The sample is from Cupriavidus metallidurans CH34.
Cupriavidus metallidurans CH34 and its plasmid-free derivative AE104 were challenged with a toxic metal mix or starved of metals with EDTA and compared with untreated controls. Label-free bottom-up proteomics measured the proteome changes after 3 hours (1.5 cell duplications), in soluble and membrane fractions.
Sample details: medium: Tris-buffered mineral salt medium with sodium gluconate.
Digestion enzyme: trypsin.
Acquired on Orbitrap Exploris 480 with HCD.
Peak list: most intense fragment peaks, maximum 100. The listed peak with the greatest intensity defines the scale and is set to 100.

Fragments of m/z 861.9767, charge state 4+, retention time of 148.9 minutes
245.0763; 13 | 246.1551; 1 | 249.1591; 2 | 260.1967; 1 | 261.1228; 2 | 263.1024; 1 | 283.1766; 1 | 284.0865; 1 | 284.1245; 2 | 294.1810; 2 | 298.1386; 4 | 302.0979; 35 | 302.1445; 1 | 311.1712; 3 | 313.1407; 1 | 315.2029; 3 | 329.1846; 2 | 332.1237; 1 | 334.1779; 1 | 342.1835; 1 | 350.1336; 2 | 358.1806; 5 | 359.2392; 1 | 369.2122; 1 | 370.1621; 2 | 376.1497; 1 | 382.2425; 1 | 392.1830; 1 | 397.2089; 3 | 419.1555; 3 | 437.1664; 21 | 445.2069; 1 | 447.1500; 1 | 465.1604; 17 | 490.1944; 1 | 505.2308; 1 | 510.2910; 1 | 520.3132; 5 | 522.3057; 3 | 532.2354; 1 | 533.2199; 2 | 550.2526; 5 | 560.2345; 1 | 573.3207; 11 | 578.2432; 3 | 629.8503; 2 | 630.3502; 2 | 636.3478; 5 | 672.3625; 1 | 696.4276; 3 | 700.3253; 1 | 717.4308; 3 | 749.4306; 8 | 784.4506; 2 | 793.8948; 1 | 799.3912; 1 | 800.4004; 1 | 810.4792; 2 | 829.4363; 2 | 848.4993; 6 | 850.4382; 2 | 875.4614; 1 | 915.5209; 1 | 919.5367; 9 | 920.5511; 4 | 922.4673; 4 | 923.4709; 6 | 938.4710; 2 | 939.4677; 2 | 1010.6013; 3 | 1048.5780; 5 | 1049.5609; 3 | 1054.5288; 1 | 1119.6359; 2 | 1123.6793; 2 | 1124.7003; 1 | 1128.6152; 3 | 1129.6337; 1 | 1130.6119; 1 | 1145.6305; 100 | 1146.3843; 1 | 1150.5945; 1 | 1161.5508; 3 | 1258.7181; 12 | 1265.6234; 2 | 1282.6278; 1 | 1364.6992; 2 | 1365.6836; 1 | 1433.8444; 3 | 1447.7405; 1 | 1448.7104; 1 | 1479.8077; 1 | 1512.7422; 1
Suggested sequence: NPYDPIKDFAPITNLVNVPNVLTVNPK[+57.0215]VPAK [less likely, 35%]
Neutral mass: 3443.878 Da
Peak identities: y3+ (315.2029) | b4+ (490.1944) | y6+ (696.4276) | b6+ (700.3253) | y13++ (717.4308) | b14++ (793.8948) | y7+ (810.4792) | b15++ (850.4382) | y9+ (1010.6013) | y10+ (1123.6793) | b10+ (1161.5508) | y13+ (1433.8444)